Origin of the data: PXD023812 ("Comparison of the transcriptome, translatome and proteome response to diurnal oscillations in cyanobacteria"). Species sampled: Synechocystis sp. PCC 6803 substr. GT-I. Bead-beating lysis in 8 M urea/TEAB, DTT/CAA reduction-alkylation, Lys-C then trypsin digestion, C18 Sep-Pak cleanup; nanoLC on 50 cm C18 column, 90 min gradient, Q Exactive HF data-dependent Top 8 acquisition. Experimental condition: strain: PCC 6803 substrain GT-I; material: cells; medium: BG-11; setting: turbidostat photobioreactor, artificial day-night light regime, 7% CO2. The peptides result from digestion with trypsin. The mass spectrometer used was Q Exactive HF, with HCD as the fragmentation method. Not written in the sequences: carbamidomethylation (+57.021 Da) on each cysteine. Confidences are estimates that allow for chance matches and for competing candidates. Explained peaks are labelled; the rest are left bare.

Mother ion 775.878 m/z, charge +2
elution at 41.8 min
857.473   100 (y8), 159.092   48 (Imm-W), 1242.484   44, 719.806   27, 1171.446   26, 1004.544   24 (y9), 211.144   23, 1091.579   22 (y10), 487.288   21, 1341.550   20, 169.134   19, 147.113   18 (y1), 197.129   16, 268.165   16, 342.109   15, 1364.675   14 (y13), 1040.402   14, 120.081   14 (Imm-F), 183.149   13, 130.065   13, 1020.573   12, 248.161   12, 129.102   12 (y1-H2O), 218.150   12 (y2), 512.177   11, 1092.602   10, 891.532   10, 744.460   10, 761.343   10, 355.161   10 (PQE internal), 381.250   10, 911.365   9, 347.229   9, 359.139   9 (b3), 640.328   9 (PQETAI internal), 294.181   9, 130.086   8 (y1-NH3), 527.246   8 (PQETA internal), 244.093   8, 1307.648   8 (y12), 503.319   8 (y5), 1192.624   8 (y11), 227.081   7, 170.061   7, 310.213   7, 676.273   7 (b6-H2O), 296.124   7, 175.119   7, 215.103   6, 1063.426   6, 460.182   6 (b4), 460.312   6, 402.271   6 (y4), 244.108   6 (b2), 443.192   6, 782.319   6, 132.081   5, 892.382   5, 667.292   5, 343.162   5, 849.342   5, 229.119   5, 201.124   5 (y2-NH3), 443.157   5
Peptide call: WGDTSFPQETAIAK, probability 0.99
PTMs: none
Chemical formula: C70H103N17O23
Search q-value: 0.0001
Source protein: Sll0147 protein (sll0147, P74454)
Residues: 69-82
Taxon: Synechocystis sp.
Order taken from the database: P7-E9, A11-I12
Another precursor seems to contribute: VDDQAEFGQVIVTK, charge 2, m/z 774.90; its peaks: 215.103 = b2 | 248.161 = y2 | 347.229 = y3 | 460.312 = y4 | 744.460 = y7 | 891.532 = y8 | 1020.573 = y9